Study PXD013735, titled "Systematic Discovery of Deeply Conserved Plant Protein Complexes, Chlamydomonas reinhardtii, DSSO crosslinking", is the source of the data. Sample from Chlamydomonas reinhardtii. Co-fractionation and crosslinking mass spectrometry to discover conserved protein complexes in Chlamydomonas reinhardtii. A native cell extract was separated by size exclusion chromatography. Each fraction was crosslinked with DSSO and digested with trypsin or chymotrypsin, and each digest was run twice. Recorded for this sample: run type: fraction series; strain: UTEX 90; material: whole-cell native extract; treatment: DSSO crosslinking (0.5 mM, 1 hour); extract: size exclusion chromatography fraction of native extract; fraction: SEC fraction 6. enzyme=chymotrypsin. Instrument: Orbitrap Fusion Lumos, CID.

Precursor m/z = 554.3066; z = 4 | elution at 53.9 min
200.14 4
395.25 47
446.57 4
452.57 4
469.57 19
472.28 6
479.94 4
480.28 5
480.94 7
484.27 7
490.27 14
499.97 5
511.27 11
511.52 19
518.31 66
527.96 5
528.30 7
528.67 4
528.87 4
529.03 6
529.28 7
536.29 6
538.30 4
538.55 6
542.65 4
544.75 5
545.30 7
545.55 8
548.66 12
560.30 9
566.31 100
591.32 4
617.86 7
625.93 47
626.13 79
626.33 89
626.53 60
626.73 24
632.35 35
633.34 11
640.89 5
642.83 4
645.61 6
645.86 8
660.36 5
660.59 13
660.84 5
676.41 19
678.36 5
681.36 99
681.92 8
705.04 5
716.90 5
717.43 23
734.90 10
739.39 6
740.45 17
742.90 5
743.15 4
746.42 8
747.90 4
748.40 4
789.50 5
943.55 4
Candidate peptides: {"VTRAKIDM(+15.99)IHSSILDPRVF": "probable, 90%"}
Molecular formula: C98H164N28O28S | Monoisotopic mass: 2213.1991 Da | Explained intensity: 31% | Bond coverage: 5 of 18 | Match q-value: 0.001 | Observed mass: 2213.197 Da
Fragment ions:
b15+++ 566.31
b11-NH3++ 626.33
y4+ 518.31
b13+++ 490.27
y5+ 633.34
b13++ 734.90
y6+ 746.42
b14+++ isotope 528.30
b12++ 678.36
b14+++ 527.96
b10++ 591.32
b12+++ 452.57